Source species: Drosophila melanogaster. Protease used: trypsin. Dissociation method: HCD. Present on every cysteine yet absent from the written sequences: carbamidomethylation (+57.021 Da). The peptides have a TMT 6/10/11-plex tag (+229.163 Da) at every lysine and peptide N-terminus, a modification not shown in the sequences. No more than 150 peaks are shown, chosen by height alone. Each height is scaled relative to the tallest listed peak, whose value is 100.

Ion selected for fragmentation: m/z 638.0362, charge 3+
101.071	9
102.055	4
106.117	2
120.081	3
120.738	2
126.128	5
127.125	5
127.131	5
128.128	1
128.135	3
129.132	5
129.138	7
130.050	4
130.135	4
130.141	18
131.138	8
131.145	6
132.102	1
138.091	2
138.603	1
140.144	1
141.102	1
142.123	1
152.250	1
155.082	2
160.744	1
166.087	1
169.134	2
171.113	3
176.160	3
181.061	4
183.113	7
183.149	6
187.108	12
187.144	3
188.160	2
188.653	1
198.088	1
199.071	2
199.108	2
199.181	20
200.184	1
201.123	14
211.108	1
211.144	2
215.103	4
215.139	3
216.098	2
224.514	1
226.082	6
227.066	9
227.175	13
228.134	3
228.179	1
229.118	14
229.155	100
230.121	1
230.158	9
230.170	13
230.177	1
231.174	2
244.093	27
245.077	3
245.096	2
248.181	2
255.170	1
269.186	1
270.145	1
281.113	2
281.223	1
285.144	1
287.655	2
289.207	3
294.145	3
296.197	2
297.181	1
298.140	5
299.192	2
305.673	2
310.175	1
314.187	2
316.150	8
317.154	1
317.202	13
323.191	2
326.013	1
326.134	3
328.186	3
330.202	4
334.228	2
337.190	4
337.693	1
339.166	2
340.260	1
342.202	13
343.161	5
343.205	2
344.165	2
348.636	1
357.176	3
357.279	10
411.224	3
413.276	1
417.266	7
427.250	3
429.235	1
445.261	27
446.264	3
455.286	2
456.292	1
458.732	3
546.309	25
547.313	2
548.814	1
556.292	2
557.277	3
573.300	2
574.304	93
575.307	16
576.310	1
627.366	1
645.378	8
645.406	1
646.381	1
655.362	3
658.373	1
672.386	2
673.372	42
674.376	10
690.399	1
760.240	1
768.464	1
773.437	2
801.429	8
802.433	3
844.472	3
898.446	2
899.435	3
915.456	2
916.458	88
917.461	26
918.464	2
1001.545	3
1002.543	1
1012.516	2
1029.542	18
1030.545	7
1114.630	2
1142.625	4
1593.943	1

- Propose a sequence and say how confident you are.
  * SQEVQDLLLLDVTPL 0.90

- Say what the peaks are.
  101.071 = immonium Q, 102.055 = immonium E, 126.128 = reporter, 127.125 = reporter, 127.131 = reporter, 128.128 = reporter, 128.135 = reporter, 129.132 = reporter, 129.138 = reporter, 130.135 = reporter, 130.141 = reporter, 131.138 = reporter, 131.145 = reporter, 132.102 = y1, 171.113 = int TP-CO, 183.113 = int VT-H2O, 187.108 = int DV-CO, 199.108 = int TP, 199.181 = int LL-CO, 200.184 = int LL-CO isotope, 201.123 = int VT, 211.108 = int EV-H2O, 211.144 = y2-H2O, 215.103 = int DV, 216.098 = int QD-CO, 227.175 = int LL, 228.134 = int VQ, 228.179 = int LL isotope, 229.118 = int EV, 229.155 = y2, 230.121 = int EV isotope, 230.158 = y2 isotope, 230.170 = whole tag, 231.174 = whole tag isotope, 244.093 = int QD, 245.096 = int QD isotope, 289.207 = a1, 298.140 = int DVT-H2O, 316.150 = int DVT, 317.154 = int DVT isotope, 317.202 = b1, 328.186 = int LDV, 330.202 = y3, 339.166 = int QEV-H2O, 340.260 = int LLL, 342.202 = int DLL, 343.161 = int VQD, 343.205 = int DLL isotope, 344.165 = int VQD isotope, 357.176 = int QEV, 417.266 = a2, 427.250 = b2-H2O, 429.235 = int LDVT, 445.261 = b2, 446.264 = b2 isotope, 455.286 = int DLLL, 456.292 = int DLLL isotope, 546.309 = a3, 547.313 = a3 isotope, 556.292 = b3-H2O, 557.277 = b3-NH3, 574.304 = b3, 575.307 = b3 isotope, 576.310 = b3 2nd isotope, 645.378 = a4, 646.381 = a4 isotope, 655.362 = b4-H2O, 673.372 = b4, 674.376 = b4 isotope, 773.437 = a5, 801.429 = b5, 802.433 = b5 isotope, 898.446 = b6-H2O, 899.435 = b6-NH3, 916.458 = b6, 917.461 = b6 isotope, 918.464 = b6 2nd isotope, 1001.545 = a7, 1002.543 = a7 isotope, 1012.516 = b7-NH3, 1029.542 = b7, 1030.545 = b7 isotope, 1114.630 = a8, 1142.625 = b8

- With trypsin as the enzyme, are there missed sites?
  There are none.

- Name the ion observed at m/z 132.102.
  The peak at m/z 132.102 is the ion y1, which here means the last residue (L), charge 1+.

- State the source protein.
  Heat shock 70 kDa protein cognate 4 (Hsc70-4, P11147), residues 385 to 399.

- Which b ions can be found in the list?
  b1, b2, b3, b4, b5, b6, b7 and b8.